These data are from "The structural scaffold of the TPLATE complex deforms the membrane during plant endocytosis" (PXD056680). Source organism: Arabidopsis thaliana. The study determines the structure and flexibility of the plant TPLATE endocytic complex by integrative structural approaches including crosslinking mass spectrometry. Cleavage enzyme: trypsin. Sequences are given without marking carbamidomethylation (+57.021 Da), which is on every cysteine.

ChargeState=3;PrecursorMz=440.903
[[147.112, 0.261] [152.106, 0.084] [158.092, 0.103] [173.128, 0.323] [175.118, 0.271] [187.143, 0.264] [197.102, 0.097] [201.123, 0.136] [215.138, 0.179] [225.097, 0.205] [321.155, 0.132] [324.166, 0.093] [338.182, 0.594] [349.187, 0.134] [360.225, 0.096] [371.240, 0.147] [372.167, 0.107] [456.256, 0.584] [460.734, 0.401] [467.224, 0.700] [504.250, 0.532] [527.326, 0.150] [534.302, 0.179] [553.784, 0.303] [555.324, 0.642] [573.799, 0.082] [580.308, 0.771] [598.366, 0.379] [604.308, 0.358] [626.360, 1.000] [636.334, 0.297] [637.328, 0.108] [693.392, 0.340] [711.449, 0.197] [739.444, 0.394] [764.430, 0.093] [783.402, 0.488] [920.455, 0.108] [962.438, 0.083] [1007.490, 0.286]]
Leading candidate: LTVSHFFENVK (0.99)
Modified residues: none | Explained intensity: 32% | Bond coverage: 8 of 10 | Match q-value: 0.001 | Residues whose order the peaks leave open: F7-E8, N9-V10
Annotated peaks: y1 at 147.112 | a2 at 187.143 | b2 at 215.138 | internal VSH at 324.166 | y3 at 360.225 | internal SHF at 372.167 | y7²⁺ at 460.734 | y8²⁺ at 504.250 | y9²⁺ at 553.784 | y10²⁺ at 604.308 | y5 at 636.334 | y6 at 783.402 | y7 at 920.455 | y8 at 1007.490